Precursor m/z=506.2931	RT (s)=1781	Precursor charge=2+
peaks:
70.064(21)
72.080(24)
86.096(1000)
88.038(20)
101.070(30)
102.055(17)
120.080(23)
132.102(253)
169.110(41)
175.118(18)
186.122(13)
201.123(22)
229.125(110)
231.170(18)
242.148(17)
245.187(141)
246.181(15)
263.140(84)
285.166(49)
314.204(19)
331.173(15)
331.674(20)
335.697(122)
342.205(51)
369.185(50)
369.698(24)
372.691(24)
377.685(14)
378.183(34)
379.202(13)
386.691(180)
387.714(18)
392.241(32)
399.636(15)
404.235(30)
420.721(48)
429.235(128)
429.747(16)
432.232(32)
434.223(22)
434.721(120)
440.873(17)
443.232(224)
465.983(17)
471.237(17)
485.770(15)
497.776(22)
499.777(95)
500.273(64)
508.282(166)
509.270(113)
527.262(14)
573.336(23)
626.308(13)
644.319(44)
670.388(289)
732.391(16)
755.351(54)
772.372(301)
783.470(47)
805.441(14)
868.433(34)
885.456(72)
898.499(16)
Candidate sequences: {"IDIPAVVER": 0.98}
Modifications: none; Calculated mass: 1010.5760 Da; Intensity explained: 38%; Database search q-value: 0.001; Protein: Large ribosomal subunit protein uL2 (rplB, G4STL5); Protein positions: 72-80; Protein's organism: Methylotuvimicrobium alcaliphilum
Matched peaks:
70.064  imm P
72.080  imm V
86.096  imm L/I
88.038  imm D
102.055  imm E
175.118  y(1)
201.123  a(2)
314.204  a(3)
335.697  y(6)++
342.205  b(3)
392.241  y(7)++
497.776  parent-NH3++
573.336  y(5)
670.388  y(6)
783.470  y(7)
898.499  y(8)

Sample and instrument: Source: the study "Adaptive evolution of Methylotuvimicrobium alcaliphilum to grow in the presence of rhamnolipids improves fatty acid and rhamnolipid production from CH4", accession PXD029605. Species sampled: Methylotuvimicrobium alcaliphilum 20Z. Experimental condition: material: cells; medium: Pi medium with methane. Protease used: trypsin. Spectrometer: 6550 iFunnel Q-TOF LC/MS.